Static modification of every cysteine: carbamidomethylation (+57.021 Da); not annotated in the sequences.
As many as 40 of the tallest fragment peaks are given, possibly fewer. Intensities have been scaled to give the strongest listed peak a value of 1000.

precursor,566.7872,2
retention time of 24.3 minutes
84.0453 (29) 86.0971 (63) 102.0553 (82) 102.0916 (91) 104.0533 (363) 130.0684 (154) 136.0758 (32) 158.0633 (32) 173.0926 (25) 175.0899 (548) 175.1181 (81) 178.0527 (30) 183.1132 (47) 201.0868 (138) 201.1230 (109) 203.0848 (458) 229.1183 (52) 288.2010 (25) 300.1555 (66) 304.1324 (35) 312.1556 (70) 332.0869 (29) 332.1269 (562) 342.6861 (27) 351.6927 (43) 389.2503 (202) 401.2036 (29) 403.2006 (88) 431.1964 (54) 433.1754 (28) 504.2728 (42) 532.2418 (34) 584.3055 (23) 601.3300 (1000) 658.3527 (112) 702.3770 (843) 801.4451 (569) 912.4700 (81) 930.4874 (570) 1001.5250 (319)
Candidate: MAEVTPDTIR
Reliability: 99%
Formula: C47H81N13O17S; Precursor error: +0.4 ppm; Explained intensity: 92%; Order not shown by the fragments: none
Peak assignments:
84.0453 (29) [Imm-E-H2O] 86.0971 (63) [Imm-L/I] 102.0553 (82) [Imm-E] 102.0916 (91) [none] 104.0533 (363) [Imm-M] 130.0684 (154) [none] 136.0758 (32) [none] 158.0633 (32) [none] 173.0926 (25) [internal AE-CO] 175.0899 (548) [a2] 175.1181 (81) [y1] 178.0527 (30) [none] 183.1132 (47) [internal VT-H2O] 201.0868 (138) [internal AE] 201.1230 (109) [internal VT] 203.0848 (458) [b2] 229.1183 (52) [internal EV] 288.2010 (25) [y2] 300.1555 (66) [internal AEV] 304.1324 (35) [a3] 312.1556 (70) [none] 332.0869 (29) [none] 332.1269 (562) [b3] 342.6861 (27) [y6-H2O++] 351.6927 (43) [y6++] 389.2503 (202) [y3] 401.2036 (29) [internal AEVT] 403.2006 (88) [a4] 431.1964 (54) [b4] 433.1754 (28) [none] 504.2728 (42) [y4] 532.2418 (34) [b5] 584.3055 (23) [y5-NH3] 601.3300 (1000) [y5] 658.3527 (112) [none] 702.3770 (843) [y6] 801.4451 (569) [y7] 912.4700 (81) [y8-H2O] 930.4874 (570) [y8] 1001.5250 (319) [y9]

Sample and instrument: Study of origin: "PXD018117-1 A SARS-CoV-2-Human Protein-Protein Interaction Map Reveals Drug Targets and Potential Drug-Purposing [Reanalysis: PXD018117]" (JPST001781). Proteolysis: trypsin. Mass spectrometer: Q Exactive Plus.